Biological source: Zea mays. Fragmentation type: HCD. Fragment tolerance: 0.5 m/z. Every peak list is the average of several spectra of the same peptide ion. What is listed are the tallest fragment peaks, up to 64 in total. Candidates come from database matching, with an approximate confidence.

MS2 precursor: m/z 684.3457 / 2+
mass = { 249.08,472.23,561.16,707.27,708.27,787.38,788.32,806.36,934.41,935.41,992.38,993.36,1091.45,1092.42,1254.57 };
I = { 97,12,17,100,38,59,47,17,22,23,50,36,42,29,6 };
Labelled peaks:
y6: 707.27
y7 +V: 806.36
y8 +E: 935.41
y9 +G: 992.38
y10 +V: 1091.45
y11 +Y: 1254.57
a2: 249.08
y6+i: 708.27
y9+i: 993.36
y10+i: 1092.42
Sequence: IYVGEVPNFSDK (0.99)
Modified residues: none; Formula: C63H94N14O20